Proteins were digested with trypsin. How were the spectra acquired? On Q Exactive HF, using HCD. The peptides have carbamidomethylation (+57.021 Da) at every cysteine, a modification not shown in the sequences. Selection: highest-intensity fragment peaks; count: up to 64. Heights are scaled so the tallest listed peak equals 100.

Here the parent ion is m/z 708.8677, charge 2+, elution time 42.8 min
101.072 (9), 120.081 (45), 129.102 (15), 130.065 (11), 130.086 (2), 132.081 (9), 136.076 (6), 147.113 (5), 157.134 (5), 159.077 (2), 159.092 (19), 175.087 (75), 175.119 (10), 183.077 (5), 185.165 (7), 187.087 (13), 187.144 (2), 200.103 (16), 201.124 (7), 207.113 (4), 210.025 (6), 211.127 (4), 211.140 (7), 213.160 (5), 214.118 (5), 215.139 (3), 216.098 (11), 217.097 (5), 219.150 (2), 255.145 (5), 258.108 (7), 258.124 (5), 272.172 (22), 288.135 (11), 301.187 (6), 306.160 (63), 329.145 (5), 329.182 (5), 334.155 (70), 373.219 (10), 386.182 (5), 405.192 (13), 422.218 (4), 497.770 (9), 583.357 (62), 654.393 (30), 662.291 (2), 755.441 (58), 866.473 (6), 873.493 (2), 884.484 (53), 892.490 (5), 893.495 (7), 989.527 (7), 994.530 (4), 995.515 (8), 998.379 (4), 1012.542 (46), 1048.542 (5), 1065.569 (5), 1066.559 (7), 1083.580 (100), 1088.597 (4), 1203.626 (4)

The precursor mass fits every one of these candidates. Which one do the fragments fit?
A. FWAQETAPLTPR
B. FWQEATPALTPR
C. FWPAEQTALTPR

The answer is A. The b and y ion matches total 12 for A, 8 for B and 5 for C.

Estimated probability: 0.99
Fragment ions: 101.07 immonium Q, 120.08 immonium F, 159.09 immonium W, 175.12 y1, 187.14 int(LT-CO), 200.10 int(AQ), 215.14 int(LT), 255.15 y2-NH3, 258.11 int(QE), 258.12 int(WA), 272.17 y2, 306.16 a2, 329.15 int(AQE), 334.16 b2, 373.22 y3, 386.18 int(WAQ), 405.19 b3, 497.77 y9-H2O²⁺, 583.36 y5, 654.39 y6, 662.29 b5, 755.44 y7, 866.47 y8-H2O, 884.48 y8, 994.53 y9-H2O, 995.52 y9-NH3, 1012.54 y9, 1065.57 y10-H2O, 1066.56 y10-NH3, 1083.58 y10